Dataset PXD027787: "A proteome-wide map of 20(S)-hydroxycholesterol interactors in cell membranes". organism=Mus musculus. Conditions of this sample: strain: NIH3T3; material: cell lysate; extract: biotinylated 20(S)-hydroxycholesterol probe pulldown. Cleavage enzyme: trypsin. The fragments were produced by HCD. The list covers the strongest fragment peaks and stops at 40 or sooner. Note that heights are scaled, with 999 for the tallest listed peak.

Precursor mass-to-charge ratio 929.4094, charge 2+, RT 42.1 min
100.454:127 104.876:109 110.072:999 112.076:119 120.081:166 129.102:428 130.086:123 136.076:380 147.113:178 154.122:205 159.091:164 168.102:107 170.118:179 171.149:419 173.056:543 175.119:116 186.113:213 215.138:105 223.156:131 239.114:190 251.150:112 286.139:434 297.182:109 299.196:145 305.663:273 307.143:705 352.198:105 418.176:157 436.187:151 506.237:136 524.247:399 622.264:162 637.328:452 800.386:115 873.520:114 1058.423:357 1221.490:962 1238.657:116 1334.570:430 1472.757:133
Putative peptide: (carb)-ELTHIYSGEYWEC(cam)K, 90%
Chemical formula: C83H116N20O27S | Theoretical neutral mass: 1856.8040 Da | Precursor mass error: +0.2 ppm | Matched intensity: 75% | Backbone bonds with an ion: 9 of 13 | Protein: Oxysterol-binding protein 1 (Osbp, Q3B7Z2) | Position in protein: 780-793
Peak labels:
ion	m/z
imm H	110.072
y1-H2O	129.102
y1-NH3	130.086
imm Y	136.076
y1	147.113
imm W	159.091
b1	173.056
internal LT	215.138
internal HI-CO	223.156
internal TH	239.114
internal HI	251.150
b2	286.139
y2	307.143
internal LTH	352.198
y3-H2O	418.176
y3	436.187
b4-H2O	506.237
b4	524.247
y4	622.264
b5	637.328
b6	800.386
y8	1058.423
y9	1221.490
y10	1334.570